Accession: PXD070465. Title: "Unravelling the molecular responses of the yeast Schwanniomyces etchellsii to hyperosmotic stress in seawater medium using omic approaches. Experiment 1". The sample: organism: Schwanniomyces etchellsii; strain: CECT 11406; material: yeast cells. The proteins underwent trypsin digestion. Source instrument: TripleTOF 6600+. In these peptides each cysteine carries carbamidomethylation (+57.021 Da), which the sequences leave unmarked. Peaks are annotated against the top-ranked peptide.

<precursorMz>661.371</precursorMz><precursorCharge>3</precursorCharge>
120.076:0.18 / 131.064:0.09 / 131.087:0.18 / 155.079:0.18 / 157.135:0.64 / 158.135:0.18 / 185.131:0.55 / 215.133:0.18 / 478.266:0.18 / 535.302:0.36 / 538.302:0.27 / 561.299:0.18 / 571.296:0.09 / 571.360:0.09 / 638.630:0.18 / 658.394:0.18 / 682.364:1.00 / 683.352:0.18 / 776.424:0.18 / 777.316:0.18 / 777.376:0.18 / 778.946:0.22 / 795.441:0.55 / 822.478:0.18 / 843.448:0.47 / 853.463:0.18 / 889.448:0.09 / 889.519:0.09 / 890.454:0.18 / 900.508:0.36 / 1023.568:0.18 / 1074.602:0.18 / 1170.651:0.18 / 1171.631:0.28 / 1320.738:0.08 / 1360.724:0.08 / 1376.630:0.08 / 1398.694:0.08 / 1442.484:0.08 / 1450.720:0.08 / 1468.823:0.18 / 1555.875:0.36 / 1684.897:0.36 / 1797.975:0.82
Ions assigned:
y(4): 478.266
y(5) +G: 535.302
y(6) +F: 682.364
y(7) +L: 795.441
y(9) +DI: 1023.568
y(13): 1468.823
y(14) +S: 1555.875
y(15) +E: 1684.897
y(16) +I: 1797.975
b(2) +AI: 185.131
b(10): 1074.602
b(11)-17: 1170.651
a(2): 157.135
Shortlist:
1. AIIESGLKFDILFGPAYK 99%
Mods: none
Calculated mass: 1981.0925 Da
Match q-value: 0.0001
Order not fixed by the main ion series: A1-I2, G6-F9, P15-K18